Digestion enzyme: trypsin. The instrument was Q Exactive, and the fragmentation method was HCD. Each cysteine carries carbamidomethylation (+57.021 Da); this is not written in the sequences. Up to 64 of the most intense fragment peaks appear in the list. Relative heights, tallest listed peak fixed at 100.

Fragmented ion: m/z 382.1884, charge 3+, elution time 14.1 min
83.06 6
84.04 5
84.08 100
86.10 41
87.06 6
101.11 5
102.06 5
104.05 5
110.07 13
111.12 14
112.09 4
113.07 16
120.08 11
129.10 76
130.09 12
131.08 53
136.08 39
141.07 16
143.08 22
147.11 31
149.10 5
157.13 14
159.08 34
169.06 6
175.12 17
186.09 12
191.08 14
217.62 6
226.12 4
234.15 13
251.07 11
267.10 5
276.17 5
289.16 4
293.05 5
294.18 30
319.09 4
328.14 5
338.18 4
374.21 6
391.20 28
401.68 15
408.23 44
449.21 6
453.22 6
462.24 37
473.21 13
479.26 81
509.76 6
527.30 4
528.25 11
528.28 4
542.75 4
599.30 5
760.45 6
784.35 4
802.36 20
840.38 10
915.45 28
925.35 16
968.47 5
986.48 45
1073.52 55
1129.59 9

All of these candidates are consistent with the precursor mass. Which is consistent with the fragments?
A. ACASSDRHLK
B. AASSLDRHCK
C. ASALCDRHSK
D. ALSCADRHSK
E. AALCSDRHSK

ASALCDRHSK, option C.

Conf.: firm, 99%
Fragment ions: 147.11 y1 | 234.15 y2 | 527.30 y4 | 802.36 y6 | 401.68 y6^2 | 915.45 y7 | 986.48 y8 | 1073.52 y9 | 159.08 b2 | 129.10 y1-H2O | 130.09 y1-NH3 | 784.35 y6-H2O | 968.47 y8-H2O | 528.25 y9-H2O^2 | 141.07 b2-H2O | 131.08 a2 | 84.08 imm(K-NH3) | 86.10 imm(L/I) | 101.11 imm(K) | 110.07 imm(H) | 112.09 imm(R-NH3)